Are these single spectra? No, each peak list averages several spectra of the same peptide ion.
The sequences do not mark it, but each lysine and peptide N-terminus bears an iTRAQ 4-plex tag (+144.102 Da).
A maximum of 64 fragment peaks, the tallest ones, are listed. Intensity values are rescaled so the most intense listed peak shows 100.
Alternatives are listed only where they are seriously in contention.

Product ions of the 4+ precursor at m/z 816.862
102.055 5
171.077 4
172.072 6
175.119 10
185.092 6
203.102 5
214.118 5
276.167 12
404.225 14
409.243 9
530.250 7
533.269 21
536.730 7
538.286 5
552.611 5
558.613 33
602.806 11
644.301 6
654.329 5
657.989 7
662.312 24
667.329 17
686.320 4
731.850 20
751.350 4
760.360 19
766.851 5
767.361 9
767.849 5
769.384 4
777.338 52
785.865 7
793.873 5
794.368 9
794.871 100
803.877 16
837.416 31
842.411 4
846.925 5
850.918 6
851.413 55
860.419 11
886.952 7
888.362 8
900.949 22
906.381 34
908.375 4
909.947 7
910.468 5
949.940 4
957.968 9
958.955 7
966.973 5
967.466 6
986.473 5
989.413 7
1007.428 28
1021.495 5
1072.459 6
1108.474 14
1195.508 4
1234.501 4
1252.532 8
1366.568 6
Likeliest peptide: KREDEEEEEGS[Phospho]IVNGSTTEDEEQTR
Confidence: high
Mods: phosphorylation on S11; Chemical formula: C121[13C]6H207N36[15N]2O60P; Theoretical neutral mass: 3263.4194 Da; Share of listed intensity explained: 68%; Cleavages seen: 18 of 24; Protein: Nexilin (Nexn, Q7TPW1); Protein positions: 485-509; Protein's organism: Mus musculus
Matched peaks:
E immonium: 102.055
int(NG): 172.072
y1: 175.119
int(TT-H2O): 185.092
int(TT): 203.102
int(VN): 214.118
y2: 276.167
y3: 404.225
b4++: 409.243
y4: 533.269
b6++: 538.286
b7++: 602.806
y5-H2O: 644.301
y5: 662.312
b8++: 667.329
b9++: 731.850
b10-H2O++: 751.350
b10++: 760.360
y6: 777.338
b11-H3PO4++: 794.871
b12-H3PO4++: 851.413
b13-H3PO4++: 900.949
y7: 906.381
b13++: 949.940
b14-H3PO4++: 957.968
b15-H3PO4++: 986.473
y8-H2O: 989.413
y8: 1007.428
y9: 1108.474
y10: 1195.508
y11: 1252.532
y12: 1366.568

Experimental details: Origin (species): Mus musculus. Method used for fragmentation: HCD.